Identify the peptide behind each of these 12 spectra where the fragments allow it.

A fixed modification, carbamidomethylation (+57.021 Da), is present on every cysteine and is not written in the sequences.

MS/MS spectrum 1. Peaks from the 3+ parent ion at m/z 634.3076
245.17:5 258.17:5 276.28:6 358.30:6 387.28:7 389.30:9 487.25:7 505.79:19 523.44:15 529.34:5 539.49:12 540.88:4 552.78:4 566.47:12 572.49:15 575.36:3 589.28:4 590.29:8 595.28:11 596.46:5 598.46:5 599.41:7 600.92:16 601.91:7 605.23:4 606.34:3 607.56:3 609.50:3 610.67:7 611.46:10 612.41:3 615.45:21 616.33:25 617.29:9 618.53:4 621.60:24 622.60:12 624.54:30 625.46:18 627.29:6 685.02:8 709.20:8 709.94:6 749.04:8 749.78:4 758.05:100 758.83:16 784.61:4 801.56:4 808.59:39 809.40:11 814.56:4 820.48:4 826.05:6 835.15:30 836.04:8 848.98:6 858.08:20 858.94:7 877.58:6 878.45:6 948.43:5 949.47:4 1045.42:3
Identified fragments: y12(2+) (758.05), y13(2+) (808.59), y15(3+) (615.45), y14(2+) (858.08), y12(3+) (505.79), y8-18(2+) (523.44), y14(3+) (572.49), y13(3+) (539.49), b4 (387.28), y7 (948.43), a3 (258.17)
Best candidate: GEVTPPEKDRECIQDK, near certain
Modified residues: only the fixed ones | Intensity explained: 37%

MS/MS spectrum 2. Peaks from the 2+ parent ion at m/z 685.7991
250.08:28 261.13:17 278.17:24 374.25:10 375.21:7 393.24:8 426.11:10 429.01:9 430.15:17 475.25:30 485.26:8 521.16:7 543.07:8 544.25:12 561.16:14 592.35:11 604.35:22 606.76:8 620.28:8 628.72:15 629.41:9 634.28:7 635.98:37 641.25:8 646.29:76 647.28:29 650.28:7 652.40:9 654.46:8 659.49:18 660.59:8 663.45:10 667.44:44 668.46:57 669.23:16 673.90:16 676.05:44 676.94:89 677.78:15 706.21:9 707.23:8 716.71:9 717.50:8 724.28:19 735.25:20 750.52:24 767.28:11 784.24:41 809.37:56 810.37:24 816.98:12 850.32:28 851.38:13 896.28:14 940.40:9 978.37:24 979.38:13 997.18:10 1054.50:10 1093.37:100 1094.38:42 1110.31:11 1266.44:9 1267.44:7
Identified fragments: y9 (1093.37), precursor-18(2+) (676.94), y9+i (1094.38), y4 (475.25), a2 (250.08), y7 (850.32), y8 (978.37), b2 (278.17), y5 (604.35), y6 (735.25), y2 (261.13), y10(2+) (628.72), b7 (896.28), y8+i (979.38), y7+i (851.38), b6 (767.28), b9 (1110.31), b8 (997.18), y3 (374.25), b3 (393.24), b4 (521.16)
Best candidate: NYDQDMETLNK, near certain
Modified residues: none | Intensity explained: 41%

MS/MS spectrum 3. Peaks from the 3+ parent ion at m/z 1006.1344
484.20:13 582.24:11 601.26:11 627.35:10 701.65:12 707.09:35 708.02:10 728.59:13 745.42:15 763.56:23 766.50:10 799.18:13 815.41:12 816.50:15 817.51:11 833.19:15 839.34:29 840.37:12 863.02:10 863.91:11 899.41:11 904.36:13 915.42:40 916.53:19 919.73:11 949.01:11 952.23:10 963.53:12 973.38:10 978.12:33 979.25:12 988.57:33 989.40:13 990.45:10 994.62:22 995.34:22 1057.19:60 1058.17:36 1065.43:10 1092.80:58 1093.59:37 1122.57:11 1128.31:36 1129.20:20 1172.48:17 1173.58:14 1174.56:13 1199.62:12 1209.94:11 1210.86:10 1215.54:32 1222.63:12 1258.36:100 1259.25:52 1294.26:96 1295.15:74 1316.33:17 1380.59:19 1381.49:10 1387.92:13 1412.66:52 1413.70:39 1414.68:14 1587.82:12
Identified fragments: y22(2+) (1258.36), y18(2+) (1057.19), y19(2+) (1092.80), y11 (1412.66), y7 (915.42), y11+i (1413.70), y20(2+) (1128.31), y11(2+) (707.09), y16(2+) (978.12), y22(3+) (839.34), y12(2+) (763.56), y24(2+) (1380.59), y7+i (916.53), b7 (833.19), b4-18 (484.20), b8 (904.36), y13(2+) (799.18), b7-18 (815.41), b5-17 or y14(3+) (582.24), y21(2+) (1209.94)
Best candidate: QEEDPYAATGPNFALPDWVPEHYLEK, very likely
Modified residues: none | Intensity explained: 43%

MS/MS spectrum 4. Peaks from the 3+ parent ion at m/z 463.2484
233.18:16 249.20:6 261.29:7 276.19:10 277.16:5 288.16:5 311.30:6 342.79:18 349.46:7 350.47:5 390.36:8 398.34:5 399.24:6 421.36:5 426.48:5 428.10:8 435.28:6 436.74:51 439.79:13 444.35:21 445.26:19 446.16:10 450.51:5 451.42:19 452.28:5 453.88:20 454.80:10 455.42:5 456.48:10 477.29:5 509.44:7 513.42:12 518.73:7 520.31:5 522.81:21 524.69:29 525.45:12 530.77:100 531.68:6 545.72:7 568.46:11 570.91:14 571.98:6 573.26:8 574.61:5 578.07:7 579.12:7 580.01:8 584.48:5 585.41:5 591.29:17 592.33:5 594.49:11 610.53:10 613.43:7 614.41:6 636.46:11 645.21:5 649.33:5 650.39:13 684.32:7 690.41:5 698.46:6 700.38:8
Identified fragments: y4-18 (444.35), y9(2+) (522.81), y5 (591.29), b6 (698.46), y5+i (592.33), y6 (690.41)
Best candidate: ETLPQEVELTTK, very likely
Modified residues: none | Intensity explained: 11%

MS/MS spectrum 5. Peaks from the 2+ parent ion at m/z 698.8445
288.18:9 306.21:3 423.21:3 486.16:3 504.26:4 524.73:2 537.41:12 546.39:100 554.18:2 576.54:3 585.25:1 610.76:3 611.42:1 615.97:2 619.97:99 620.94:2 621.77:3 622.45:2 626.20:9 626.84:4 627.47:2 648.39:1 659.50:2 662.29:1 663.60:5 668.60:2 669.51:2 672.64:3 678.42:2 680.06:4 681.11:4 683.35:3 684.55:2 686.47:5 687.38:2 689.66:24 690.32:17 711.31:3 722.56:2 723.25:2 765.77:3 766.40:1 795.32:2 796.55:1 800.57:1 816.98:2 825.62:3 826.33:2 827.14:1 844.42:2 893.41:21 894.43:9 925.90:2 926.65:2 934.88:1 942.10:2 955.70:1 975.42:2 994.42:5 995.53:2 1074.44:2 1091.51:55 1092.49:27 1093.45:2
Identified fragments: y9(2+) (546.39), y10(2+) (619.97), y9 (1091.51), y9+i (1092.49), precursor-18(2+) (689.66), y7 (893.41), y9-18(2+) (537.41), y7+i (894.43), b3-18 (288.18), y8 (994.42), b5 (504.26), y5 (683.35), y3 (423.21), b5-18 (486.16), b3 (306.21), y9-17 (1074.44), y4 (554.18), y5+i (684.55), y8+i (995.53)
Best candidate: ASFPTPLEMFEK, near certain
Modified residues: none | Intensity explained: 76%

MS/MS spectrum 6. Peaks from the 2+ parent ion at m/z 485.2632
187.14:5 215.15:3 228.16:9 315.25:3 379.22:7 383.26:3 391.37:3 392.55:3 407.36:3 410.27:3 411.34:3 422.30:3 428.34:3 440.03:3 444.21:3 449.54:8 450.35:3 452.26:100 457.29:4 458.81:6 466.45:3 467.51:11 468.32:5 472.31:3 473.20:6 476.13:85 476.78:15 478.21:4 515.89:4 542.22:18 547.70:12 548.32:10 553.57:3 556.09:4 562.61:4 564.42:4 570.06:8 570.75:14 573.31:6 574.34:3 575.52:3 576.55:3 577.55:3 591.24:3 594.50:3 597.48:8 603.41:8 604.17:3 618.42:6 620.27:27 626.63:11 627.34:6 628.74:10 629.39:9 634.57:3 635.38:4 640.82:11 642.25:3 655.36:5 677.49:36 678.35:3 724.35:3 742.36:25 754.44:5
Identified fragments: precursor-18(2+) (476.13), y6 (742.36), y4 (542.22), b2 (228.16), y3 (379.22), b5-18 (573.31), y5 (655.36), b4 (428.34), b4-18 (410.27), y6-18 (724.35), y2-17 (215.15), b5 (591.24), b3 (315.25)
Best candidate: INSLYFGR, very likely
Modified residues: none | Intensity explained: 29%

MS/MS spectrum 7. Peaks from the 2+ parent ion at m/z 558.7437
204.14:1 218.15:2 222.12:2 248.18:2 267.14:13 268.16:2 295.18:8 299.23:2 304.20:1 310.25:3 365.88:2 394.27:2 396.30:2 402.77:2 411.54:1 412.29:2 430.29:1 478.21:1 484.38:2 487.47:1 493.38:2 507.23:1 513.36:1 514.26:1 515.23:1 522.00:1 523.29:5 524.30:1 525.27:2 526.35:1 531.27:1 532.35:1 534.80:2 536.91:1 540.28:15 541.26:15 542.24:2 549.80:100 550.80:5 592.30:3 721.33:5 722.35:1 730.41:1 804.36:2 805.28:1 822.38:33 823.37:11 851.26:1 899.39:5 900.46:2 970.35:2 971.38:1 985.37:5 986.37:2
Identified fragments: precursor-18(2+) (549.80), y7 (822.38), a2 (267.14), y7+i (823.37), b2 (295.18), y6 (721.33), y8 (985.37), y5 (592.30), b8 (970.35), y8+i (986.37), y7-18 (804.36), y7-18(2+) (402.77), b8+i (971.38), y7-18+i (805.28)
Best candidate: MYTENTETK, very likely
Modified residues: none | Intensity explained: 66%

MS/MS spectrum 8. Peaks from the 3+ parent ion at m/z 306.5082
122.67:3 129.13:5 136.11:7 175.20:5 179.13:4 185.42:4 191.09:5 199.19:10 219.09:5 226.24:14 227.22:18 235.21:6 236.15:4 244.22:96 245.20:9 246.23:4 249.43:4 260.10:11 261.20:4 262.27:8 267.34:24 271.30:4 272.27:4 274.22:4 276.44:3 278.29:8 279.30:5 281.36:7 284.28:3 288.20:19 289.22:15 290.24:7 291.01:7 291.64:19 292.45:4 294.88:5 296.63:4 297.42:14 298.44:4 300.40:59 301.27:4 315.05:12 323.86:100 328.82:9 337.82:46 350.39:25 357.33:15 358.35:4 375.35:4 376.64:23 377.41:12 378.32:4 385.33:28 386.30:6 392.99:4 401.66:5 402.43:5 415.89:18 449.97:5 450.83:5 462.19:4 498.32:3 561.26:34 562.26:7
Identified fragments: y2 or b2 (244.22), y6(2+) or b6(2+) (337.82), y5 (561.26), b2-17 or y2-17 (227.22), y7(2+) (415.89), b3 (357.33), y2-18 or b2-18 (226.24), b6-18(2+) or y6-18(2+) (328.82), y5+i (562.26), b3+i (358.35)
Best candidate: SRITDTPK, long shot; DKAVESLR, long shot
Another sequence also explains some of the peaks.

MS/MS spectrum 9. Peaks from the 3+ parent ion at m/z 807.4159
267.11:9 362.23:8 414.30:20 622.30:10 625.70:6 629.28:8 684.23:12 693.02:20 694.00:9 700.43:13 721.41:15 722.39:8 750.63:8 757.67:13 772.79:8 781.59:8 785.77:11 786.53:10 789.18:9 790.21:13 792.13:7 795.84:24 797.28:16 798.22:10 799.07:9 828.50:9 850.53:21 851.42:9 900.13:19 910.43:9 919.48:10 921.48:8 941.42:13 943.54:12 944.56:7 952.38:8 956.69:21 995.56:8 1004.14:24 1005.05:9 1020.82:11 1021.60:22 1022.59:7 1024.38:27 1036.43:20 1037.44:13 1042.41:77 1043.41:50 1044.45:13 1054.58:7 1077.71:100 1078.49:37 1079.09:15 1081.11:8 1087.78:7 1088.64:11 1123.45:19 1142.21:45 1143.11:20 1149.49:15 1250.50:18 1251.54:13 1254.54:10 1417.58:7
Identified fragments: y19(2+) (1077.71), y9 (1042.41), y9+i (1043.41), y20(2+) (1142.21), y9-18 (1024.38), b17(2+) (1004.14), y17(2+) (956.69), y15(2+) or b7 (850.53), y12(2+) (693.02), y4 (414.30), b9 (1036.43), y16(2+) (900.13), b11 (1250.50), b19-18(2+) (1079.09), b6 (721.41), b10 (1149.49), b11+i (1251.54), b9+i (1037.44), y18(2+) (1020.82), y14(2+) (785.77), b5 (622.30), b2 (267.11), y13(2+) (750.63), b3-18 (362.23), b8 (921.48), b6+i (722.39), b19(2+) (1087.78), b11(2+) (625.70)
Best candidate: HELELVEADLTKPESWEPAVK, near certain
Modified residues: none | Intensity explained: 60%

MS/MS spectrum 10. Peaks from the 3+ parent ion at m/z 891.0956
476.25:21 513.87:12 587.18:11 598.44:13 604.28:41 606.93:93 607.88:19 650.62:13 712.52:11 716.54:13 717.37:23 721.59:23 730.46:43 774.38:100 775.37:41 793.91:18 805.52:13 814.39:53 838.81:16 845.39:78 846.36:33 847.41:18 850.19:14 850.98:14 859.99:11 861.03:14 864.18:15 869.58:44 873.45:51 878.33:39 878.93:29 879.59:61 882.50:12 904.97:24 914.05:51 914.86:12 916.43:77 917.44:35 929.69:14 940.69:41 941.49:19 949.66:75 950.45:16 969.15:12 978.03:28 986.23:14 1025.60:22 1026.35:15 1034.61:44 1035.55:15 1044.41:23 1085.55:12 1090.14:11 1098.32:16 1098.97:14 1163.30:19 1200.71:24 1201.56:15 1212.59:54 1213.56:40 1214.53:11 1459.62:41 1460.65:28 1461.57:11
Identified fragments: y7 (774.38), y12(2+) (606.93), y8 (845.39), y9 (916.43), b19(2+) (949.66), y12 (1212.59), b7 or b16(2+) (814.39), b18(2+) (914.05), b17-18(2+) (869.58), b21(2+) (1034.61), b14(2+) (730.46), y7+i (775.37), b14 (1459.62), y5 (604.28), y12+i (1213.56), b17(2+) (878.33), y9+i (917.44), y8+i (846.36), b20(2+) (978.03), b14+i (1460.65), b18-18(2+) (904.97), y24(2+) or b11 (1200.71), y10 (1044.41), y6 (717.37), b21-18(2+) (1025.60), y4 (476.25), b23(2+) (1163.30), y16(2+) (793.91), y19(2+) (929.69), y20(2+) (986.23), y13(2+) (650.62), b16-18(2+) (805.52), b20-18(2+) (969.15), b10 (1085.55), y5-17 (587.18)
Best candidate: DRPGQFIGTIDDGSPAQAAGLQEGDR, near certain
Modified residues: none | Intensity explained: 71%

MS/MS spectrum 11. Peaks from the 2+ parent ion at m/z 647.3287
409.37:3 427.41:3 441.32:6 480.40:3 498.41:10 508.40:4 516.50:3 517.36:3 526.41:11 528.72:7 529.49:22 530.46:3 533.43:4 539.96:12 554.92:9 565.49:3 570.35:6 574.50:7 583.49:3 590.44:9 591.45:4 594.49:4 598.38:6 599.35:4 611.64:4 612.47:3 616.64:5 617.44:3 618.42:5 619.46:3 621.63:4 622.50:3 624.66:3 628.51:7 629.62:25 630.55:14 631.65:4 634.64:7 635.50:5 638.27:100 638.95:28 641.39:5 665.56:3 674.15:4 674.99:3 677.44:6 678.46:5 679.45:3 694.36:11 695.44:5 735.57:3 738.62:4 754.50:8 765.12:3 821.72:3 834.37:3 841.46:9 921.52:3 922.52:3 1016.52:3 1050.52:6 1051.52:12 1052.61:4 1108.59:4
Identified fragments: precursor-18(2+) (638.27), y9 (1051.52), y9(2+) (526.41), y7 (841.46), y10(2+) (554.92), y6 (754.50), y4 (570.35), y3 (441.32), y5 (641.39), y9+i (1052.61), y10 (1108.59), b10 (1016.52)
Best candidate: ANGPLSIAEYMK, near certain
Modified residues: none | Intensity explained: 36%

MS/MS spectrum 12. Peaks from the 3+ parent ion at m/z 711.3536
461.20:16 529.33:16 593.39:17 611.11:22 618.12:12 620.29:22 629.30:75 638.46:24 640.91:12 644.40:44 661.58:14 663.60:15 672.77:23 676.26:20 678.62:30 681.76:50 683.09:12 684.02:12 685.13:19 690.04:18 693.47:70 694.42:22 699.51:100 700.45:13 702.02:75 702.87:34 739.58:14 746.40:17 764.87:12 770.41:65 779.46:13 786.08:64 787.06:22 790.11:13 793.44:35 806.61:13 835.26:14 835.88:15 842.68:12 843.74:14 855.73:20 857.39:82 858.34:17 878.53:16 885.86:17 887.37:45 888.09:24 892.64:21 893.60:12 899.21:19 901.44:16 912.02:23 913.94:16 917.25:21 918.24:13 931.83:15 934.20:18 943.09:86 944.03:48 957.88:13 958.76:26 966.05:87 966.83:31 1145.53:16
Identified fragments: y8 (857.39), b14-18(2+) (629.30), y7 (770.41), b15(2+) (681.76), y18(2+) (887.37), y16(2+) (793.44), b14(2+) (638.46), y8+i (858.34), y15(2+) or b17-18(2+) (764.87)
Best candidate: [Acetyl]-ASSASTGVETAATVSPSNPSLR, very likely
Modified residues: acetylation on the N-terminus | Intensity explained: 22%

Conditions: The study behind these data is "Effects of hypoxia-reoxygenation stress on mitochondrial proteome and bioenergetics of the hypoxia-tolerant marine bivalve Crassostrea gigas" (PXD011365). The biological source of the sample is Magallana gigas. The peptides result from digestion with trypsin. Expect fragment mass errors of up to 0.5 m/z.